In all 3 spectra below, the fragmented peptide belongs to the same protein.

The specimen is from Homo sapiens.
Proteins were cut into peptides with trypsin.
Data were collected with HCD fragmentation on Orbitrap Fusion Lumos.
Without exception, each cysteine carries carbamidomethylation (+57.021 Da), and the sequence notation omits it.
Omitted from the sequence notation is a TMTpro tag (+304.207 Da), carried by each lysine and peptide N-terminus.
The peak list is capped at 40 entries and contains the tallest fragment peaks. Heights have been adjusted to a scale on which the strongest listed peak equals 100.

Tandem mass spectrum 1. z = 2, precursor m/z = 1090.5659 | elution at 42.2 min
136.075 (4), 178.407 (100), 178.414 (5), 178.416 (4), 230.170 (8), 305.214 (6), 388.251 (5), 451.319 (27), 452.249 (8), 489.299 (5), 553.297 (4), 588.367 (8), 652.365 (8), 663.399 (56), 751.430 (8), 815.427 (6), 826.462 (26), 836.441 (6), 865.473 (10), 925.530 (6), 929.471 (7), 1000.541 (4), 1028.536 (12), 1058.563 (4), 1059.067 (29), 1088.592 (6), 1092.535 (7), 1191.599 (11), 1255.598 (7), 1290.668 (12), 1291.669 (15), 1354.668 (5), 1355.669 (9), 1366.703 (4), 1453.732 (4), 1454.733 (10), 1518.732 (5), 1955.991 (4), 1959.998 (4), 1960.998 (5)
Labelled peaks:
136.075: imm(Y)
305.214: intact tag
451.319: y1
452.249: b1
489.299: b2-64
553.297: b2
588.367: b3-64
652.365: b3
663.399: y3
751.430: b4-64
815.427: b4
826.462: y4
865.473: b5-64
925.530: y5
929.471: b5
1028.536: b6-64
1058.563: precursor-64(2+)
1088.592: y6
1092.535: b6
1191.599: b7-64
1255.598: b7
1290.668: b8-64
1291.669: b8-64 iso1
1354.668: b8
1453.732: b9-64
Rank 1: M[Oxidation]TVYNYYVYPDK - very strong, 99%

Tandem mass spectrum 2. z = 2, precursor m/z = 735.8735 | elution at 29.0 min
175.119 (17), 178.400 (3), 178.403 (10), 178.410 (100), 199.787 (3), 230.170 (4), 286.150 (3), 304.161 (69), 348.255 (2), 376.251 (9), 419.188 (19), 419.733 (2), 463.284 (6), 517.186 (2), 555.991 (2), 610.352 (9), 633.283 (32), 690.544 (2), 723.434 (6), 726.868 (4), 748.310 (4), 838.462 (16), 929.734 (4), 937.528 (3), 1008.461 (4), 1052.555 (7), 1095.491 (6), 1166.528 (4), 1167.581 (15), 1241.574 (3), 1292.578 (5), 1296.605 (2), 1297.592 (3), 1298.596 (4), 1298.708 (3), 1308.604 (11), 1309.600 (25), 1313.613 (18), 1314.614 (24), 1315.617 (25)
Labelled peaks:
175.119: y1
286.150: y2-18
304.161: y2
348.255: a1
376.251: b1
419.188: y3
463.284: b2
517.186: y4-17
610.352: b3
633.283: y5
723.434: b4
726.868: precursor-18(2+)
748.310: y6
838.462: b5
937.528: b6
1008.461: y8
1052.555: b7
1095.491: y9
1167.581: b8
Rank 1: ASFIDVDDER - very strong, 99%

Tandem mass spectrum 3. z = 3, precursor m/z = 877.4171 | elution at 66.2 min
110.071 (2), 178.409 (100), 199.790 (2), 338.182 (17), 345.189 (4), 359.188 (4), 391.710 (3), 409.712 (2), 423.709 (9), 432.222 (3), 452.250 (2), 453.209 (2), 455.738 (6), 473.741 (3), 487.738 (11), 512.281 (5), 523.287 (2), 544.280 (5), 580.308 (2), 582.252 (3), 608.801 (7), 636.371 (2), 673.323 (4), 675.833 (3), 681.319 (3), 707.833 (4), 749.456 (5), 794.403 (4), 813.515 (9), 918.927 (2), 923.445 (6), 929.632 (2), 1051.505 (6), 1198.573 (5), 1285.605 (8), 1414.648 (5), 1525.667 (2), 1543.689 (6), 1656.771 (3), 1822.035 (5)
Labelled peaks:
110.071: imm(H)
338.182: y2
359.188: b3(2+)
423.709: b4(2+)
452.250: b1
453.209: y3
487.738: b5(2+)
544.280: b6(2+)
580.308: b2
582.252: y4
608.801: b7(2+)
673.323: b8(2+)
681.319: y5
707.833: y11(2+)
794.403: y6
918.927: b12(2+)
923.445: y7
1051.505: y8
1198.573: y9
1285.605: y10
1414.648: y11
1525.667: y12-18
1543.689: y12
1656.771: y13
Rank 1: M[Oxidation]QHEQLEESFQELVEDYR - very strong, 99%

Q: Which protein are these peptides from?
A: Histone acetyltransferase type B catalytic subunit (HAT1, O14929).

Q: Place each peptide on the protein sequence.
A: ASFIDVDDER (189-198), MTVYNYYVYPDK (222-233), MQHEQLEESFQELVEDYR (393-410).

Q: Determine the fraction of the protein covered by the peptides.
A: 40 of 419 amino acid residues (10%).